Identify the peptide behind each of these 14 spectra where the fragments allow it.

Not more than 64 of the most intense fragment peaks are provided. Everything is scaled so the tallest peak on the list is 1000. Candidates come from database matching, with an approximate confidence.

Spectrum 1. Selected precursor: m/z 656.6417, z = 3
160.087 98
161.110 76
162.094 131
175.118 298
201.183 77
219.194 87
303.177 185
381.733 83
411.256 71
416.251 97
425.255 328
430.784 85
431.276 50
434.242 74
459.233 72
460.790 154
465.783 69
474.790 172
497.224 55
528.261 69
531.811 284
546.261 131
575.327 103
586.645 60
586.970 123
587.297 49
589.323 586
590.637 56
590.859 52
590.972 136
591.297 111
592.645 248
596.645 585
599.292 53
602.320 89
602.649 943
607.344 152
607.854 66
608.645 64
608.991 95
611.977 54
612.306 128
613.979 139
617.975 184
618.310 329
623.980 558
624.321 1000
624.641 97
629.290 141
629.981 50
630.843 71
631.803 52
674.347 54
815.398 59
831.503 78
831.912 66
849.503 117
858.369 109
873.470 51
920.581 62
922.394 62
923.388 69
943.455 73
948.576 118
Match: [iTRAQ8plex]-RSLTSVNDM[Oxidation]SSS[Phospho]QR
Assignment confidence: moderate
Alternative assignments: [iTRAQ8plex]-RSLTSVNDM[Oxidation]SS[Phospho]SQR (very weak); [iTRAQ8plex]-RSLTSVNDM[Oxidation]S[Phospho]SSQR (very weak)
The doubt is over which residue is modified.
From protein: Uncharacterized protein (PTTT1_LOCUS7599, A0A8J9SFL5)
Peak annotations for the first candidate:
175.118: y1+
303.177: y2+
849.503: b5+
425.255: b5++
948.576: b6+
474.790: b6++
531.811: b7++
589.323: b8++
459.233: y4-H3PO4+
546.261: y5-H3PO4+
831.503: b5-H2O+
416.251: b5-H2O++
465.783: b6-H2O++
920.581: a6+
623.980: parent-H3PO4+++

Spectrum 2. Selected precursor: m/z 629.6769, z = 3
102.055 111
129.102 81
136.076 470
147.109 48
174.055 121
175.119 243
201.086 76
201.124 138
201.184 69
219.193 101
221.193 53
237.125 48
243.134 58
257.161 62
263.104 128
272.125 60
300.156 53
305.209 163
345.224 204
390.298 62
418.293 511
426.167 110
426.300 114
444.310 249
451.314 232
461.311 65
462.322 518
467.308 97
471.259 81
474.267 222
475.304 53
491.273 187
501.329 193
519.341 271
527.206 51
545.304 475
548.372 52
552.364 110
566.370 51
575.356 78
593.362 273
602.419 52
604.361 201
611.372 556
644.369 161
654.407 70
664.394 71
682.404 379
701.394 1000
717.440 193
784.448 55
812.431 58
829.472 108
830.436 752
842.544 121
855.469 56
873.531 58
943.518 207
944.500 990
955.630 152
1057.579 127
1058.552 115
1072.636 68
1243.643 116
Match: [iTRAQ8plex]-LTYFDIEGVAEAVR
Assignment confidence: very strong
Mods: an iTRAQ 8-plex tag on the N-terminus
Precursor mass error: -0.2 ppm
From protein: Glutathione S-transferase (PTTT1_LOCUS40471, A0A8J9XAF6)
Peak annotations:
175.119: y1+
345.224: y3+
474.267: y4+
545.304: y5+
644.369: y6+
701.394: y7+
830.436: y8+
943.518: y9+
1058.552: y10+
418.293: b1+
519.341: b2+
682.404: b3+
829.472: b4+
944.500: b5+
1057.579: b6+
1243.643: b8+
257.161: y2-NH3+
812.431: y8-H2O+
501.329: b2-H2O+
664.394: b3-H2O+
390.298: a1+
654.407: a3+
201.086: internal AE
243.134: internal IE
263.104: internal FD
272.125: internal AEA
300.156: internal IEG
426.167: internal YFD
102.055: Imm-E
136.076: Imm-Y
305.209: cleaved tag

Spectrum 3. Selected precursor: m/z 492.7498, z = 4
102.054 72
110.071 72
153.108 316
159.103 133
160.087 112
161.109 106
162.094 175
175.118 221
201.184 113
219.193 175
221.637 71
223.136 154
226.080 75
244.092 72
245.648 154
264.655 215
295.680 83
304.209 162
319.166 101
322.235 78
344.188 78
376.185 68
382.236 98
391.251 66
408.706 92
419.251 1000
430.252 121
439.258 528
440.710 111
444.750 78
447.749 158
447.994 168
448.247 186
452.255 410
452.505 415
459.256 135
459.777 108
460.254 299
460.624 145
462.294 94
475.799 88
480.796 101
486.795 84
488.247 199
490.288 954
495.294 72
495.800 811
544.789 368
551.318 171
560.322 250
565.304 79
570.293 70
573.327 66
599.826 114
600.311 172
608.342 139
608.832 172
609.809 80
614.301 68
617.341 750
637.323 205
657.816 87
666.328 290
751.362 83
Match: [iTRAQ8plex]-NAM[Oxidation]NEINS[Phospho]SK[iTRAQ8plex]R
Assignment confidence: moderate
Alternative assignments: [iTRAQ8plex]-NAM[Oxidation]NEINSS[Phospho]K[iTRAQ8plex]R (very weak)
The doubt is over which residue is modified.
From protein: Uncharacterized protein (PTTT1_LOCUS53804, A0A8J9U042)
Peak annotations for the first candidate:
175.118: y1+
304.209: y2++
488.247: y5++
544.789: y6++
666.328: y8++
419.251: b1+
490.288: b2+
637.323: b3+
751.362: b4+
382.236: y4-H3PO4++
439.258: y5-H3PO4++
495.800: y6-H3PO4++
560.322: y7-H3PO4++
600.311: y7-H2O++
617.341: y8-H3PO4++
657.816: y8-NH3++
573.327: b3-CH4SO+
391.251: a1+
462.294: a2+
226.080: internal NE-H2O
244.092: internal NE
102.054: Imm-E

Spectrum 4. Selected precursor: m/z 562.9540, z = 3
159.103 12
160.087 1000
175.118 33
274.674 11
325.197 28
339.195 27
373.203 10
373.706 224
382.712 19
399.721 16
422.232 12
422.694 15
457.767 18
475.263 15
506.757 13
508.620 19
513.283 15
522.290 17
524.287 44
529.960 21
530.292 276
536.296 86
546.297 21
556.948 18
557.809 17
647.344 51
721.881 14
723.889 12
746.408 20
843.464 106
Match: [iTRAQ8plex]-SRES[Phospho]PVTAVSNR
Assignment confidence: very strong
Mods: an iTRAQ 8-plex tag on the N-terminus and phosphorylation on S4
Precursor mass error: -0.2 ppm
From protein: Mitochondrial carrier (PTTT1_LOCUS34699, A0A8J9T0Q0)
Peak annotations:
175.118: y1+
475.263: y4+
546.297: y5+
647.344: y6+
746.408: y7+
373.706: y7++
843.464: y8+
422.232: y8++
274.674: b2++
339.195: b3++
422.694: b4++
522.290: b7-H3PO4++
557.809: b8-H3PO4++
530.292: parent-H3PO4+++
556.948: parent-H2O+++

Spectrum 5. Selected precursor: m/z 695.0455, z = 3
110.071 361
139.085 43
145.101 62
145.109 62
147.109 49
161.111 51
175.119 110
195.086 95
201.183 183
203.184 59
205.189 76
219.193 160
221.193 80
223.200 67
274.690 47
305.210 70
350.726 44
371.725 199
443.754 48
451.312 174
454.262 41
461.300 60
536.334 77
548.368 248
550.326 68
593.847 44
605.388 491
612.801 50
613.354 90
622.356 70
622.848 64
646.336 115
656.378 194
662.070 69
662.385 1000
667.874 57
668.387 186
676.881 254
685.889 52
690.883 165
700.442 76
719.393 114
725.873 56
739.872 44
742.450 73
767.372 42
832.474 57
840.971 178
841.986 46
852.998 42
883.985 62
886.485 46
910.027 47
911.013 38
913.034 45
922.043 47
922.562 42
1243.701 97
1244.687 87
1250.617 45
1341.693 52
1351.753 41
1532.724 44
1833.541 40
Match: [iTRAQ8plex]-RIGS[Phospho]GLTGASGHGPK[iTRAQ8plex]
Assignment confidence: strong
Alternative assignments: [iTRAQ8plex]-RIGSGLT[Phospho]GASGHGPK[iTRAQ8plex] (very weak)
The doubt is over which residue is modified.
Mods: an iTRAQ 8-plex tag on the N-terminus, phosphorylation on S4 and an iTRAQ 8-plex tag on K15
Precursor mass error: -2.4 ppm
From protein: PDZ domain-containing protein (PHATRDRAFT_48002, B7G5M6)
Peak annotations for the first candidate:
451.312: y1+
548.368: y2+
274.690: y2++
605.388: y3+
742.450: y4+
371.725: y4++
443.754: y6++
1341.693: b11+
739.872: b12++
700.442: b4-H3PO4+
350.726: b4-H3PO4++
550.326: b9-H3PO4++
593.847: b10-H3PO4++
1243.701: b11-H3PO4+
622.356: b11-H3PO4++
690.883: b12-H3PO4++
719.393: b13-H3PO4++
662.385: parent-H3PO4+++
195.086: internal GH
110.071: Imm-H
305.210: cleaved tag

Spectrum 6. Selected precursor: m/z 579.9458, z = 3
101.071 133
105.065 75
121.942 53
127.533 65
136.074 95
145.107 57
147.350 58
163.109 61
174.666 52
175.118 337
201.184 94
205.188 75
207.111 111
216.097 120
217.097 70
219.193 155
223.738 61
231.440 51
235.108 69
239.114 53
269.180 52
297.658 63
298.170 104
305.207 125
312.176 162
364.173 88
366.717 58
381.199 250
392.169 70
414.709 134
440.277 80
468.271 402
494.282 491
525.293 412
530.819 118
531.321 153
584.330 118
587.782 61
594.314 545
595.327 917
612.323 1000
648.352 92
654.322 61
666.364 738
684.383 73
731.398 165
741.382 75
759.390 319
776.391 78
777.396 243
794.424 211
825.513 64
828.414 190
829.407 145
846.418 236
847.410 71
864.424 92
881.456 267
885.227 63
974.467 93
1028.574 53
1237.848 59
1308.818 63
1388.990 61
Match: [iTRAQ8plex]-YGSFSQATLS[Phospho]HR
Assignment confidence: very strong
Mods: an iTRAQ 8-plex tag on the N-terminus and phosphorylation on S10
Precursor mass error: -2.0 ppm
From protein: Uncharacterized protein (PTTT1_LOCUS25948, A0A8J9X4I7)
Peak annotations:
175.118: y1+
312.176: y2+
468.271: b1+
525.293: b2+
612.323: b3+
759.390: b4+
846.418: b5+
974.467: b6+
381.199: y3-H3PO4+
494.282: y4-H3PO4+
595.327: y5-H3PO4+
298.170: y5-H3PO4++
666.364: y6-H3PO4+
794.424: y7-H3PO4+
881.456: y8-H3PO4+
594.314: b3-H2O+
741.382: b4-H2O+
828.414: b5-H2O+
440.277: a1+
584.330: a3+
731.398: a4+
216.097: internal SQ
101.071: Imm-Q
136.074: Imm-Y
305.207: cleaved tag

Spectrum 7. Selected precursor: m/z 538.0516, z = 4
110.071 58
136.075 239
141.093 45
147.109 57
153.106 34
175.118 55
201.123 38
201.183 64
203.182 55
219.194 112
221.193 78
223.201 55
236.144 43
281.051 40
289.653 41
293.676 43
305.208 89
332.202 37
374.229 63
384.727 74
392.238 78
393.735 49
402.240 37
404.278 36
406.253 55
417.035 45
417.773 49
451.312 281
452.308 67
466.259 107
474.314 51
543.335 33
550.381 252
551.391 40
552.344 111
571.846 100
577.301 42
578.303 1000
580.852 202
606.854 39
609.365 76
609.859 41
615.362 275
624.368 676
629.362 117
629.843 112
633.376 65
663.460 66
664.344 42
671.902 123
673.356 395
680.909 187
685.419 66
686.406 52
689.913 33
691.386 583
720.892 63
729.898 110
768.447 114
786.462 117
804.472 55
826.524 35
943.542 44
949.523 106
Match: [iTRAQ8plex]-TGDILSGSS[Phospho]LK[iTRAQ8plex]NIR
Assignment confidence: weak
Alternative assignments: [iTRAQ8plex]-TGDILSGS[Phospho]SLK[iTRAQ8plex]NIR (weak)
The doubt is over which residue is modified.
Peak annotations for the first candidate:
175.118: y1+
402.240: y3+
417.773: y4++
474.314: y5++
629.843: y8++
673.356: y9++
729.898: y10++
406.253: b1+
578.303: b3+
691.386: b4+
804.472: b5+
552.344: y7-H3PO4++
580.852: y8-H3PO4++
624.368: y9-H3PO4++
664.344: y9-H2O++
680.909: y10-H3PO4++
720.892: y10-H2O++
786.462: b5-H2O+
201.123: internal LS
305.208: cleaved tag

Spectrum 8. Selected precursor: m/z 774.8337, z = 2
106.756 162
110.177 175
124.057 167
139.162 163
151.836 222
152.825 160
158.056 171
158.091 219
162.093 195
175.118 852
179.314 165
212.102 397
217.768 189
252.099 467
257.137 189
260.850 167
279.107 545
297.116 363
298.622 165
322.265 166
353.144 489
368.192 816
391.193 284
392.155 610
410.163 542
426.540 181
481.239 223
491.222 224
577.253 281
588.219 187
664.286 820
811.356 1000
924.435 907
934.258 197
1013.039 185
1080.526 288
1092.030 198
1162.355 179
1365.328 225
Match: [Acetyl]-ASST[Phospho]GVLFSGESER
Assignment confidence: weak
Alternative assignments: [Acetyl]-ASS[Phospho]TGVLFSGESER (very weak); [Acetyl]-AS[Phospho]STGVLFSGESER (very weak)
The doubt is over which residue is modified.
From protein: Globin family profile domain-containing protein (PTTT1_LOCUS37814, A0A8J9TB17)
Peak annotations for the first candidate:
175.118: y1+
391.193: y3+
577.253: y5+
664.286: y6+
811.356: y7+
924.435: y8+
1080.526: y10+
158.091: y1-NH3+

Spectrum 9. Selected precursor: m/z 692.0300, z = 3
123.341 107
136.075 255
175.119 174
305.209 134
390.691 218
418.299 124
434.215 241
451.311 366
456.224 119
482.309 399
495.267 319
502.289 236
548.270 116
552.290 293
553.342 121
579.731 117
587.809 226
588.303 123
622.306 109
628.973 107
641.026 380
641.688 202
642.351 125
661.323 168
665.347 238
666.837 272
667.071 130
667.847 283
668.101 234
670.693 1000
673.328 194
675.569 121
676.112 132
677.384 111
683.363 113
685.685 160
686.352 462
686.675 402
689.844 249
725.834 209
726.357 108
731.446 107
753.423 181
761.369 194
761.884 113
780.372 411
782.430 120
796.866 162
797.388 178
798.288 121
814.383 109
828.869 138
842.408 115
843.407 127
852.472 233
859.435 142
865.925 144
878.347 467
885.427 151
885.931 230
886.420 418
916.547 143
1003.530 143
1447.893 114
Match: [iTRAQ8plex]-IYDGVHNAM[Oxidation]EAAPPLR
Assignment confidence: very strong
Mods: an iTRAQ 8-plex tag on the N-terminus and oxidation on M9
Precursor mass error: +3.0 ppm
From protein: Long-chain acyl-CoA synthetase 3 (U5TRJ3)
Peak annotations:
175.119: y1+
482.309: y4+
553.342: y5+
689.844: y13++
418.299: b1+
753.423: b4+
852.472: b5+
495.267: b6++
552.290: b7++
587.809: b8++
661.323: b9++
761.369: b11++
885.427: b14-NH3++
670.693: parent-CH4SO+++
686.352: parent-NH3+++
136.075: Imm-Y
305.209: cleaved tag
885.931: b14-NH3++ iso1

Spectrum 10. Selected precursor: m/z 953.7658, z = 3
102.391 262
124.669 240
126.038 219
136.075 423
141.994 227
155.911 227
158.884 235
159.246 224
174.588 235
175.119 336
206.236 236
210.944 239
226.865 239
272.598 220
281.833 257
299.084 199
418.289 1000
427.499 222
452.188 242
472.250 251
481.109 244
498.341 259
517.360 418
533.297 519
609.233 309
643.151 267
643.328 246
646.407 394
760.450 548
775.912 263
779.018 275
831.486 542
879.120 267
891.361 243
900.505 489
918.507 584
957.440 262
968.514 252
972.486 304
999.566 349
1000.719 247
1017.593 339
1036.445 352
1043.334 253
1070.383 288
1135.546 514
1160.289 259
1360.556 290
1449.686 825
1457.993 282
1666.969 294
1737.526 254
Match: [iTRAQ8plex]-IVENASVDSDDIYTM[Oxidation]S[Phospho]GETGSLR
Assignment confidence: weak
Alternative assignments: [iTRAQ8plex]-IVENASVDSDDIYT[Phospho]M[Oxidation]SGETGSLR (very weak); [iTRAQ8plex]-IVENASVDSDDIY[Phospho]TM[Oxidation]SGETGSLR (very weak)
The doubt is over which residue is modified.
From protein: Protein kinase domain-containing protein (PHATR_43968, B5Y4X7)
Peak annotations for the first candidate:
175.119: y1+
533.297: y5+
418.289: b1+
517.360: b2+
646.407: b3+
760.450: b4+
831.486: b5+
918.507: b6+
1017.593: b7+
1449.686: b11+
900.505: b6-H2O+
999.566: b7-H2O+
136.075: Imm-Y

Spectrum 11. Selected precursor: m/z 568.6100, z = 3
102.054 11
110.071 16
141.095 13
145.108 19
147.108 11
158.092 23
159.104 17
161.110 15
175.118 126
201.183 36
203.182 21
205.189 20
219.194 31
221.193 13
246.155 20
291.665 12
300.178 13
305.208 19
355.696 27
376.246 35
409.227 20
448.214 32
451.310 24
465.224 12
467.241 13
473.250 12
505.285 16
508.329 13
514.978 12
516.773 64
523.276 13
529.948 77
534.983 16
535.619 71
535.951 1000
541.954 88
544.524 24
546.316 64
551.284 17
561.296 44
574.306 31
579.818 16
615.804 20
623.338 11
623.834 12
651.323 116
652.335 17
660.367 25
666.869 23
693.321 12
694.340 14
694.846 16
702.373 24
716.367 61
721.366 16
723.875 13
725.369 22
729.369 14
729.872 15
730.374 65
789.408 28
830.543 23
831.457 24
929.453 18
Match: [iTRAQ8plex]-AES[Phospho]SREVLSGER
Assignment confidence: strong
Mods: an iTRAQ 8-plex tag on the N-terminus and phosphorylation on S3
Precursor mass error: -6.6 ppm
From protein: Major facilitator superfamily (MFS) profile domain-containing protein (PTTT1_LOCUS10271, A0A8J9X2D9)
Peak annotations:
175.118: y1+
448.214: y4+
561.296: y5+
660.367: y6+
789.408: y7+
473.250: y8++
516.773: y9++
376.246: b1+
505.285: b2+
158.092: y1-NH3+
551.284: y10-H3PO4++
615.804: y11-H3PO4++
574.306: b3-H3PO4+
409.227: b5-H3PO4++
523.276: b7-H3PO4++
579.818: b8-H3PO4++
623.338: b9-H3PO4++
716.367: b11-H3PO4++
535.951: parent-H3PO4+++
102.054: Imm-E
623.834: b9-H3PO4++ iso1

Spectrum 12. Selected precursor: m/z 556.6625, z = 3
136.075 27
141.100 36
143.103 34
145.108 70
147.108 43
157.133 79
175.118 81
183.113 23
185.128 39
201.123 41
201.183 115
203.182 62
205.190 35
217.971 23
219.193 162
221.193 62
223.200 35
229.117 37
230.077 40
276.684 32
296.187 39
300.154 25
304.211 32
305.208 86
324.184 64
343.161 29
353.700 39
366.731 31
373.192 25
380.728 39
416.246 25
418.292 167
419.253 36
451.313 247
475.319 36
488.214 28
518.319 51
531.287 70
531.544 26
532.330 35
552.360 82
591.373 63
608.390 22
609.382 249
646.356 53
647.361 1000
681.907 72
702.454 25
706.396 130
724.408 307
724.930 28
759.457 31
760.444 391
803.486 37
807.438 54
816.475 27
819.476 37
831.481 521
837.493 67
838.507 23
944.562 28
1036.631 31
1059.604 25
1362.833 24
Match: [iTRAQ8plex]-LGGDIALDGTK[iTRAQ8plex]
Assignment confidence: very strong
Mods: an iTRAQ 8-plex tag on the N-terminus and an iTRAQ 8-plex tag on K11
Precursor mass error: -3.5 ppm
From protein: Fucoxanthin-chlorophyll a-c binding protein B, chloroplastic (FCPB, Q08585)
Peak annotations:
451.313: y1+
552.360: y2+
276.684: y2++
609.382: y3+
724.408: y4+
837.493: y5+
419.253: y5++
418.292: b1+
475.319: b2+
532.330: b3+
647.361: b4+
760.444: b5+
831.481: b6+
944.562: b7+
591.373: y3-H2O+
296.187: y3-H2O++
706.396: y4-H2O+
353.700: y4-H2O++
819.476: y5-H2O+
803.486: a6+
157.133: internal IA-CO
185.128: internal IA
201.123: internal DI-CO
229.117: internal DI
230.077: internal GGD
300.154: internal DIA
343.161: internal GGDI
305.208: cleaved tag

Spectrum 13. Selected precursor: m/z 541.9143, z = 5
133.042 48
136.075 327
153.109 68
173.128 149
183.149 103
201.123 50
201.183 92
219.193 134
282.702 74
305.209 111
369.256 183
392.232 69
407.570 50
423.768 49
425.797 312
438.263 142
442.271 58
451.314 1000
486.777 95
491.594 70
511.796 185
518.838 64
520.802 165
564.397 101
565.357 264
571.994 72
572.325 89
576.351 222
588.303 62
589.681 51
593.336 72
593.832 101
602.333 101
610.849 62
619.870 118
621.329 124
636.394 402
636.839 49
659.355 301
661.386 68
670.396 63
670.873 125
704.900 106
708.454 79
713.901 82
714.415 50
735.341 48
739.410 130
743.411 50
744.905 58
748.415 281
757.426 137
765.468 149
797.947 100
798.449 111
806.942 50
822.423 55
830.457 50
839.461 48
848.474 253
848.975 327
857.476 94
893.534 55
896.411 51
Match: [iTRAQ8plex]-K[iTRAQ8plex]IWDSTSSVTVQGGSLK[iTRAQ8plex]
Assignment confidence: very strong
Mods: an iTRAQ 8-plex tag on the N-terminus, an iTRAQ 8-plex tag on K1 and an iTRAQ 8-plex tag on K17
Precursor mass error: -6.5 ppm
From protein: Uncharacterized protein (PTTT1_LOCUS37588, A0A8J9X4X0)
Peak annotations:
451.314: y1+
564.397: y2+
282.702: y2++
708.454: y4+
765.468: y5+
893.534: y6+
369.256: b1++
425.797: b2++
518.838: b3++
576.351: b4++
619.870: b5++
670.396: b6++
713.901: b7++
757.426: b8++
806.942: b9++
857.476: b10++
438.263: y6-H2O++
610.849: b5-H2O++
661.386: b6-H2O++
704.900: b7-H2O++
748.415: b8-H2O++
797.947: b9-H2O++
798.449: b9-NH3++
848.474: b10-H2O++
848.975: b10-NH3++
173.128: internal VT-CO
201.123: internal VT
305.209: cleaved tag

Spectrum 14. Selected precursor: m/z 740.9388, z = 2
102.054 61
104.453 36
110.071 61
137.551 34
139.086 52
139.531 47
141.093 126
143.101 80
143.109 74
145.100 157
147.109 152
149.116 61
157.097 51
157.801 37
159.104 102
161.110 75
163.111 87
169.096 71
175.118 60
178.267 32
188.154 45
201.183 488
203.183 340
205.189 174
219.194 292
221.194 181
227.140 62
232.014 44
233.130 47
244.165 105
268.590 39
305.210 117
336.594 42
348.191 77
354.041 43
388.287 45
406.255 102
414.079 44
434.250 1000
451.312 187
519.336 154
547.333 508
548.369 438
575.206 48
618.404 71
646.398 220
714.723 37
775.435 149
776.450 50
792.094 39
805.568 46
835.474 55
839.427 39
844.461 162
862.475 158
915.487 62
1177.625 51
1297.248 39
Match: [iTRAQ8plex]-ELVESAPK[iTRAQ8plex]
Assignment confidence: very strong
Mods: an iTRAQ 8-plex tag on the N-terminus and an iTRAQ 8-plex tag on K8
Precursor mass error: -8.6 ppm
From protein: Large ribosomal subunit protein bL12c (rpl12, A0T0C0)
Peak annotations:
451.312: y1+
548.369: y2+
835.474: y5+
434.250: b1+
547.333: b2+
646.398: b3+
775.435: b4+
862.475: b5+
844.461: b5-H2O+
915.487: b6-H2O+
406.255: a1+
519.336: a2+
618.404: a3+
169.096: internal AP
102.054: Imm-E
305.210: cleaved tag

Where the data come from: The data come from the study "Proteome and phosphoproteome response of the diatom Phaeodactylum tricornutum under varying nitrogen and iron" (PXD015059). Sample organism: Phaeodactylum tricornutum. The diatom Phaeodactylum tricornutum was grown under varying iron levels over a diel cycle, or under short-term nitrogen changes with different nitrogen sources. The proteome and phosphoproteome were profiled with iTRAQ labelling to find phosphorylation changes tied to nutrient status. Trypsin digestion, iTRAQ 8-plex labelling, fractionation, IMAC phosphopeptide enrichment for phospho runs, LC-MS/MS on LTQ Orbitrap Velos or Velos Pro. The proteins had been digested by trypsin. Mass spectrometer used: LTQ Orbitrap Velos.